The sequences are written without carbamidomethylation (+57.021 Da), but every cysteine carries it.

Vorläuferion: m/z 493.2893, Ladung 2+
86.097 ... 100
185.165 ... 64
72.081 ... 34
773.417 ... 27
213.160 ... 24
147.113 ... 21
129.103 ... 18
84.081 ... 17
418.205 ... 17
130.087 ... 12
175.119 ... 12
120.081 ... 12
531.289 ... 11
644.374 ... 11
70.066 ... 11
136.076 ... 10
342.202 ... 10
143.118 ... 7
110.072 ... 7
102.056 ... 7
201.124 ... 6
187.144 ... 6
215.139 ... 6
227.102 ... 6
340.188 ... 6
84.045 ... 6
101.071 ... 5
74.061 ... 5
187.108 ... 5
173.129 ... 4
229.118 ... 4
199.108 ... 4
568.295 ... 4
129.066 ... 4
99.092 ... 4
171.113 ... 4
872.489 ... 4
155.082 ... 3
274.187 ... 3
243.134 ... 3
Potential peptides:
1. LVELLGGER - high, 99%
Modified residues: none; Chemical formula: C43H76N12O14; Calculated mass: 984.5604 Da; Intensity explained: 68%; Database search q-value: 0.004; Protein match: E3 ubiquitin-protein ligase hecd-1 (hecd-1, V6CLA2); Protein's organism: Caenorhabditis elegans; Observed mass: 984.564 Da
What each peak is:
- imm. V, 72.081
- imm. E-H2O, 84.045
- imm. L/I, 86.097
- imm. E, 102.056
- int. LG-CO, 143.118
- int. LG, 171.113
- y1, 175.119
- a2, 185.165
- int. VE-CO, 201.124
- b2, 213.160
- int. EL-CO, 215.139
- int. VE, 229.118
- int. EL, 243.134
- b3, 342.202
- y4, 418.205
- y5, 531.289
- y6, 644.374
- y7, 773.417
- y8, 872.489

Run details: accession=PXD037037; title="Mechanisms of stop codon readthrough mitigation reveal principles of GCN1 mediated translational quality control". Species listed for the study: Caenorhabditis elegans and Homo sapiens. Cleavage enzyme: trypsin. How were the spectra acquired? On Q Exactive HF, using HCD.